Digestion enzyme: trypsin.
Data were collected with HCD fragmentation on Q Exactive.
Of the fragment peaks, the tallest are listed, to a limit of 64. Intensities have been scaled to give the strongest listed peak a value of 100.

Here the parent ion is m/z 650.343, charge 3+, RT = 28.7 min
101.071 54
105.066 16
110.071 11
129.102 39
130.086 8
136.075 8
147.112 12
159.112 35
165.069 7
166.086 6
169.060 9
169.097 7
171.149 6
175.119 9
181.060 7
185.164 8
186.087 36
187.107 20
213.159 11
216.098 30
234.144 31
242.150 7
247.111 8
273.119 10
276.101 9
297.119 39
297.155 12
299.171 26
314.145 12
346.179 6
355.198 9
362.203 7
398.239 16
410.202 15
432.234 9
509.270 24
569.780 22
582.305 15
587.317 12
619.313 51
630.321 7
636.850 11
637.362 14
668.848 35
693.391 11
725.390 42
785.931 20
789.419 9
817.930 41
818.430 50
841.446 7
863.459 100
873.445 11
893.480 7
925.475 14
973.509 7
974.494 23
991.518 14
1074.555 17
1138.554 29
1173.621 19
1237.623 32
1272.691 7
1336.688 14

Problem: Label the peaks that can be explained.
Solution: 147.112 -> y1; 234.144 -> y2; 362.203 -> y3; 509.270 -> y4; 637.362 -> y5; 863.459 -> y7; 432.234 -> y7(2+); 991.518 -> y8; 1138.554 -> y9; 569.780 -> y9(2+); 1237.623 -> y10; 619.313 -> y10(2+); 1336.688 -> y11; 668.848 -> y11(2+); 725.390 -> y12(2+); 789.419 -> y13(2+); 817.930 -> y14(2+); 925.475 -> y16(2+); 187.107 -> b2; 129.102 -> y1-18; 130.086 -> y1-17; 973.509 -> y8-18; 974.494 -> y8-17; 1074.555 -> y9-64; 1173.621 -> y10-64; 587.317 -> y10-64(2+); 1272.691 -> y11-64; 636.850 -> y11-64(2+); 693.391 -> y12-64(2+); 785.931 -> y14-64(2+); 873.445 -> y15-17(2+); 893.480 -> y16-64(2+); 169.097 -> b2-18; 297.155 -> b3-18; 159.112 -> a2; 185.164 -> internal LV-28; 186.087 -> internal QG; 213.159 -> internal LV; 216.098 -> internal SQ; 242.150 -> internal QL; 247.111 -> internal VM(+15.99); 273.119 -> internal SQG; 276.101 -> internal M(+15.99)Q; 299.171 -> internal GQL; 314.145 -> internal QGQ; 346.179 -> internal VVM(+15.99); 355.198 -> internal PEK; 398.239 -> internal GQLV; 630.321 -> internal PEKFQ; 101.071 -> Q immonium; 818.430 -> y14(2+) isotope

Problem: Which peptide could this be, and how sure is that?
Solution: VSQGQLVVM(+15.99)QPEKFQSK
ID confidence: almost certain

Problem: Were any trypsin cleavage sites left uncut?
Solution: 1, after K13.

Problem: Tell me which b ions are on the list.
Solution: b2.

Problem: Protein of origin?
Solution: Protein disulfide-isomerase A4 (PDIA4, P13667), residues 350 to 366.

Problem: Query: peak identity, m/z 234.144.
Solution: m/z 234.144 is due to y2, that is, the last 2 residues (SK), charge 1+.